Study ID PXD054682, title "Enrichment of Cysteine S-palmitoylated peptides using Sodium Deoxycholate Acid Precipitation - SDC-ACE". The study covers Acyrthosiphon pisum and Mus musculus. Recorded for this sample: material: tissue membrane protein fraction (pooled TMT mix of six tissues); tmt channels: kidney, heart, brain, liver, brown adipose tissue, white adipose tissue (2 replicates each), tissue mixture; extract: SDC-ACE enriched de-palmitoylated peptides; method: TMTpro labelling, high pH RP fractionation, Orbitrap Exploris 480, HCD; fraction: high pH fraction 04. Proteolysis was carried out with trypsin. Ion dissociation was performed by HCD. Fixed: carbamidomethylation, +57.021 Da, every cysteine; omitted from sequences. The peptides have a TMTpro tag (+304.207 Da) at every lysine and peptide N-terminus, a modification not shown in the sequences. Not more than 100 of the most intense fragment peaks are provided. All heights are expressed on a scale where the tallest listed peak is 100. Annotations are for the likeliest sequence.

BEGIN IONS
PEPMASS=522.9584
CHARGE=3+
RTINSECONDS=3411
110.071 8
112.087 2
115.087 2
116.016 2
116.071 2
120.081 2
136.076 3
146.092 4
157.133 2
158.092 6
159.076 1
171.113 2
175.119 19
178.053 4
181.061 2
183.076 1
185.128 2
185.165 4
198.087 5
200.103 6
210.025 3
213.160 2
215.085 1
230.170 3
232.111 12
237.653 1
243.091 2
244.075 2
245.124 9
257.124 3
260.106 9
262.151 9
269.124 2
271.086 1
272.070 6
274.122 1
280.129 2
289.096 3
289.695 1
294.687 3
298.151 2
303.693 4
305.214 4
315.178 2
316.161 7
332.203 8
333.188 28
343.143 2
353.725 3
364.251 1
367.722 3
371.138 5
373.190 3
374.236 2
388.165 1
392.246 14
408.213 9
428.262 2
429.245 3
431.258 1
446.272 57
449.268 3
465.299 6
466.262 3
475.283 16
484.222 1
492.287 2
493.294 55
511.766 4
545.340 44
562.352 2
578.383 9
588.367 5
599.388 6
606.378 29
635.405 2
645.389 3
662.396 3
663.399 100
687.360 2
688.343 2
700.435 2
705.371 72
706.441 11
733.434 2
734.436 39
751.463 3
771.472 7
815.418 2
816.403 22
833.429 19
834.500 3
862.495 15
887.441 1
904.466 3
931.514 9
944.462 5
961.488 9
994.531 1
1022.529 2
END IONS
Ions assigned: y1 +R 175.119, y2 +S 262.151, y3 +A 333.188, y4 +I 446.272, y5 +V 545.340, y6 +C 705.371, y7 +Q 833.429, y8 +A 904.466, y9 +G 961.488, b1 +S 392.246, b2 +T 493.294, b3 +L 606.378, b4 +G 663.399, b5 +A 734.436, b6 +Q 862.495, b7 +C 1022.529, y1-NH3 158.092, y2-NH3 245.124, y3-H2O 315.178, y3-NH3 316.161, y4-H2O 428.262, y4-NH3 429.245, y6-H2O 687.360, y6-NH3 688.343, y7-H2O 815.418, y7-NH3 816.403, y7-H2O 2+ 408.213, y8-NH3 887.441, y9-NH3 944.462, b2-H2O 475.283, b3-H2O 588.367, b4-H2O 645.389, a1 364.251, a2 465.299, a3 578.383, a4 635.405, a5 706.441, a6 834.500, a7 994.531, internal IA-CO 157.133, internal AS 159.076, internal LG 171.113, internal IA 185.128, internal VI-CO 185.165, internal AQ 200.103, internal VI 213.160, internal CV-CO 232.111, internal GAQ 257.124, internal CV 260.106, internal QC 289.096, internal CVI 373.190, internal QCV 388.165, imm R-NH3 112.087, cleaved tag 305.214
Ranking:
1. STLGAQCVIASR | secure, 99%
Chemical formula: C59[13C]7H116N18[15N]2O21S
Theoretical neutral mass: 1565.8520 Da
Precursor mass error: +0.9 ppm
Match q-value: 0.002
Source protein: 2,4-dienoyl-CoA reductase [(3E)-enoyl-CoA-producing], mitochondrial (Decr1, Q9CQ62)
Protein's organism: Mus musculus